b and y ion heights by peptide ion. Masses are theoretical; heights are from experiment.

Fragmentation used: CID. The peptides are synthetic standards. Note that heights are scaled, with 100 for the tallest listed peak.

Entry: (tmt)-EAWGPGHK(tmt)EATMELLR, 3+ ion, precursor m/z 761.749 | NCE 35
  288.203;4 [y2]
  331.189;13 [y5^2]
  359.213;36 [b1]
  401.287;36 [y3]
  430.250;33 [b2]
  482.746;4 [b7^2]
  530.330;18 [y4]
  616.329;33 [b3]
  660.381;64 [y9^2]
  661.370;56 [y5]
  673.351;36 [b4]
  725.896;78 [b9^2]
  728.911;62 [y10^2]
  770.403;2 [b5]
  805.948;67 [y12^2]
  811.938;9 [b11^2]
  827.425;16 [b6]
  833.455;42 [y7]
  834.459;100 [y13^2]
  877.458;29 [b12^2]
  927.498;71 [y14^2]
  941.980;100 [b13^2]
  962.498;71 [y8]
  964.484;31 [b7]
  998.522;38 [b14^2]
  1055.064;76 [b15^2]
  1319.755;7 [y9]
  1456.814;7 [y10]
  1513.836;4 [y11]

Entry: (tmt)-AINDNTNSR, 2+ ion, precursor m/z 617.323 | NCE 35
  262.151;2 [y2]
  301.207;14 [b1]
  376.194;5 [y3]
  414.291;14 [b2]
  477.242;2 [y4]
  528.334;7 [b3]
  591.284;100 [y5]
  643.361;87 [b4]
  706.311;2 [y6]
  757.404;8 [b5]
  820.354;17 [y7]
  858.452;9 [b6]
  933.438;17 [y8]
  972.495;7 [b7]
  1059.527;9 [b8]

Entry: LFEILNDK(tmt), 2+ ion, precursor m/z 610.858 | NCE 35
  261.160;20 [b2]
  359.718;10 [y4^2]
  376.276;81 [y1]
  390.202;48 [b3]
  416.260;2 [y5^2]
  480.782;13 [y6^2]
  491.303;74 [y2]
  503.286;65 [b4]
  605.346;100 [y3]
  616.370;16 [b5]
  718.430;91 [y4]
  730.413;36 [b6]
  831.514;39 [y5]
  845.440;24 [b7]
  960.556;17 [y6]

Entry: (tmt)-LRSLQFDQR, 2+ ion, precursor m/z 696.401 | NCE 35
  303.178;58 [y2]
  499.355;2 [b2]
  545.316;10 [b7^2]
  565.273;1 [y4]
  609.346;4 [b8^2]
  806.416;1 [y6]
  893.448;3 [y7]
  974.598;2 [b6]
  1089.625;100 [b7]
  1217.684;3 [b8]

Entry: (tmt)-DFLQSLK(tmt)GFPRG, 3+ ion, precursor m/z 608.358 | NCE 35
  329.193;9 [y3]
  345.197;24 [b1]
  445.774;6 [y6^2]
  476.262;6 [y4]
  492.266;34 [b2]
  502.316;11 [y7^2]
  533.283;25 [y5]
  545.832;17 [y8^2]
  645.895;49 [b7^2]
  666.404;19 [y10^2]
  674.405;44 [b8^2]
  733.408;60 [b4]
  739.938;100 [y11^2]
  747.940;94 [b9^2]
  796.466;3 [b10^2]
  820.440;10 [b5]
  874.517;1 [b11^2]
  890.541;5 [y6]
  933.524;8 [b6]
  1003.625;2 [y7]
  1090.657;4 [y8]

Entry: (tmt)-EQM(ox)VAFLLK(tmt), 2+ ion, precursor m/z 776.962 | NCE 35
  359.213;50 [b1]
  376.276;100 [y1]
  489.360;50 [y2]
  602.444;50 [y3]
  749.512;100 [y4]
  820.549;50 [y5]
  1177.649;50 [b8]

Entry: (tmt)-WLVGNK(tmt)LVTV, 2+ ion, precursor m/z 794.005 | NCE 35
  416.250;14 [b1]
  529.334;19 [b2]
  529.842;4 [y8^2]
  578.866;28 [b6^2]
  586.384;2 [y9^2]
  628.402;17 [b3]
  635.408;42 [b7^2]
  685.423;100 [b4]
  735.466;31 [b9^2]
  799.466;2 [b5]
  902.587;3 [y6]
  959.609;23 [y7]
  1058.677;14 [y8]
  1171.761;12 [y9]

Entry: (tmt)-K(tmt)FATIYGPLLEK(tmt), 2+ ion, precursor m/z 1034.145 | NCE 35
  376.276;47 [y1]
  505.318;35 [y2]
  587.428;60 [b1]
  591.868;8 [b6^2]
  618.402;30 [y3]
  620.379;18 [b7^2]
  668.905;6 [b8^2]
  725.447;27 [b9^2]
  731.486;4 [y4]
  734.497;35 [b2]
  740.934;2 [y11^2]
  781.989;7 [b10^2]
  805.534;40 [b3]
  828.539;51 [y5]
  846.510;15 [b11^2]
  885.561;100 [y6]
  906.581;57 [b4]
  1019.665;50 [b5]
  1048.624;98 [y7]
  1161.708;34 [y8]
  1182.729;82 [b6]
  1239.750;45 [b7]
  1262.756;40 [y9]
  1333.793;41 [y10]
  1336.803;2 [b8]
  1449.887;30 [b9]
  1480.861;66 [y11]
  1562.971;31 [b10]
  1692.014;58 [b11]

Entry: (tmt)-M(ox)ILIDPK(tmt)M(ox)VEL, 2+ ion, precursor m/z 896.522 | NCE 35
  716.458;2 [b4]
  766.453;3 [b9^2]
  830.975;18 [b10^2]
  831.485;14 [b5]
  864.506;100 [y5]
  961.559;8 [y6]
  1076.586;2 [y7]

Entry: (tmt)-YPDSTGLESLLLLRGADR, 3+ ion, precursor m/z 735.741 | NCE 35
  393.234;20 [b1]
  400.741;2 [y7^2]
  418.204;6 [y4]
  513.825;2 [y9^2]
  557.341;25 [y10^2]
  605.313;30 [b3]
  621.862;1 [y11^2]
  678.404;1 [y12^2]
  692.345;3 [b4]
  706.915;3 [y13^2]
  757.438;3 [y14^2]
  793.393;5 [b5]
  800.474;39 [y7]
  850.414;14 [b6]
  858.468;3 [y16^2]
  894.509;10 [b14^2]
  906.994;80 [y17^2]
  923.020;1 [b15^2]
  958.538;4 [b16^2]
  963.498;5 [b7]
  1016.052;100 [b17^2]
  1026.642;10 [y9]
  1092.541;6 [b8]
  1179.573;2 [b9]
  1292.657;1 [b10]

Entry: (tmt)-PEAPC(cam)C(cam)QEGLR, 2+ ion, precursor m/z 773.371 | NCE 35
  327.223;2 [b1]
  345.224;25 [y3]
  381.682;2 [y6^2]
  456.266;96 [b2]
  474.267;3 [y4]
  510.223;1 [y8^2]
  527.303;67 [b3]
  602.326;4 [y5]
  624.355;4 [b4]
  762.356;3 [y6]
  784.386;13 [b5]
  922.387;5 [y7]
  944.417;10 [b6]
  1019.440;100 [y8]
  1072.475;14 [b7]
  1090.477;76 [y9]
  1201.518;39 [b8]
  1219.519;8 [y10]
  1258.539;11 [b9]
  1371.623;21 [b10]

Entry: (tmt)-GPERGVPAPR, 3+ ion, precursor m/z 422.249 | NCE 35
  175.119;11 [y1]
  220.634;11 [y4^2]
  272.172;7 [y2]
  287.192;5 [b1]
  335.198;43 [b4^2]
  343.209;6 [y3]
  363.708;7 [b5^2]
  376.730;86 [y7^2]
  384.244;4 [b2]
  440.262;68 [y4]
  441.251;20 [y8^2]
  461.769;10 [b7^2]
  489.778;8 [y9^2]
  497.288;100 [b8^2]
  513.287;42 [b3]
  539.330;6 [y5]
  545.814;32 [b9^2]
  596.352;26 [y6]

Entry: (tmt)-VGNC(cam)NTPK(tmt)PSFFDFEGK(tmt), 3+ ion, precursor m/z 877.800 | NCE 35
  329.239;9 [b1]
  376.276;14 [y1]
  386.260;12 [b2]
  433.297;33 [y2]
  486.255;2 [y6^2]
  500.303;7 [b3]
  562.340;11 [y3]
  603.306;2 [y8^2]
  651.832;23 [y9^2]
  660.334;7 [b4]
  665.371;100 [b8^2]
  709.408;97 [y4]
  713.897;16 [b9^2]
  757.414;17 [b10^2]
  774.377;20 [b5]
  824.435;25 [y5]
  830.948;24 [b11^2]
  878.987;2 [y11^2]
  904.482;15 [b12^2]
  929.511;12 [y12^2]
  961.995;85 [b13^2]
  971.504;21 [y6]
  972.477;9 [b7]
  986.533;7 [y13^2]
  1035.530;11 [b14^2]
  1066.548;5 [y14^2]
  1100.051;22 [b15^2]
  1118.572;11 [y7]
  1123.569;7 [y15^2]
  1128.562;7 [b16^2]
  1152.080;25 [y16^2]
  1205.604;6 [y8]
  1302.657;65 [y9]
  1329.735;9 [b8]
  1426.788;1 [b9]
  1659.915;1 [y10]
  1756.967;4 [y11]
  1922.984;2 [b13]

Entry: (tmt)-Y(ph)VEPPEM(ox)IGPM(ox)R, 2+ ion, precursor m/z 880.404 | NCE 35
  419.207;2 [y3]
  473.200;9 [b1]
  476.229;7 [y4]
  572.268;10 [b2]
  589.313;3 [y5]
  701.311;100 [b3]
  736.348;8 [y6]
  798.364;4 [b4]
  865.391;2 [y7]
  962.443;2 [y8]
  1024.459;16 [b6]
  1059.496;64 [y9]
  1171.494;5 [b7]
  1188.539;5 [y10]
  1284.578;10 [b8]
  1287.607;4 [y11]
  1341.600;5 [b9]
  1585.688;2 [b11]